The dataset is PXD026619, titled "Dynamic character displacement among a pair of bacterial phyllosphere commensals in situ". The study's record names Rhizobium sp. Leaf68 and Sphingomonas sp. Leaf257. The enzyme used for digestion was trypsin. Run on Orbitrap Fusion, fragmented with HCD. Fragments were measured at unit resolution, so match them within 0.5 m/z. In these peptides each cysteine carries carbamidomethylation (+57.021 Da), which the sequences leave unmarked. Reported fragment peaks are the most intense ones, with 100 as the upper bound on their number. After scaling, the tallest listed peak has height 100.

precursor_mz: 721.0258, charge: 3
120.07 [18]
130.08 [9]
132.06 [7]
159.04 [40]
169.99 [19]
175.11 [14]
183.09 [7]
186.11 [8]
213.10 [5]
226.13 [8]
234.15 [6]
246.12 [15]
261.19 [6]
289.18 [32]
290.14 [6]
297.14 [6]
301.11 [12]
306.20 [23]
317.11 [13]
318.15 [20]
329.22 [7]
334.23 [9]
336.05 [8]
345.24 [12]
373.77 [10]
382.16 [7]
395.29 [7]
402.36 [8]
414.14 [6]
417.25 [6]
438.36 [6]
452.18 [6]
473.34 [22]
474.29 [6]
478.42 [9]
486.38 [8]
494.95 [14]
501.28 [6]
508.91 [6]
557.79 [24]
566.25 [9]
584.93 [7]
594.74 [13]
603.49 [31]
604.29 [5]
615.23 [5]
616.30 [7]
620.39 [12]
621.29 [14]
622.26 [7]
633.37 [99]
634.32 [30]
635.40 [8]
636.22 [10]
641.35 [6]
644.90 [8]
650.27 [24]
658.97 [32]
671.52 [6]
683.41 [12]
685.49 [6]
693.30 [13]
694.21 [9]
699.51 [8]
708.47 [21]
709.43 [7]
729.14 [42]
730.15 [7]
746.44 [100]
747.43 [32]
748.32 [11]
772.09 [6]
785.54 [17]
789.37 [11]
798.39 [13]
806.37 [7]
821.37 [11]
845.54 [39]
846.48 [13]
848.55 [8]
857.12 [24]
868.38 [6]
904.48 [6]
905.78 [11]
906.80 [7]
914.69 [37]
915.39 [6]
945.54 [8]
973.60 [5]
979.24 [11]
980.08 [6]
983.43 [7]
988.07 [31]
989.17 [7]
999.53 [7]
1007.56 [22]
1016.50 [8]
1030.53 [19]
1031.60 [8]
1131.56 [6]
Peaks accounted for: 175.11 y(1) +R, 246.12 y(2) +A, 345.24 y(3) +V, 473.34 y(4) +Q, 633.37 y(5) +C, 746.44 y(6) +I, 373.77 y(6)²⁺, 845.54 y(7) +V, 973.60 y(8) +Q, 1030.53 y(9) +G, 857.12 y(15)²⁺, 914.69 y(16)²⁺ +D, 988.07 y(17)²⁺ +F, 334.23 b(2) +WF, 806.37 b(6), 1016.50 b(8) +PI, 508.91 b(8)²⁺, 1131.56 b(9) +D, 566.25 b(9)²⁺, 594.74 b(10)²⁺ +G, 658.97 b(11)²⁺ +Q, 708.47 b(12)²⁺ +V, 616.30 y(5)-NH3, 789.37 b(6)-NH3, 999.53 b(8)-NH3, 306.20 a(2), 120.07 imm. F, 159.04 imm. W, 474.29 y(4) iso1, 634.32 y(5) iso1, 747.43 y(6) iso1, 846.48 y(7) iso1, 1031.60 y(9) iso1
Possible sequences: {"WFDNRSPIDGQVICQVAR": "99%"}
Chemical formula: C94H145N29O28S
Precursor mass error: +1.0 ppm
Matched intensity: 51%
Neutral mass: 2160.056 Da
Order not fixed by the main ion series: N4-S6, P7-I8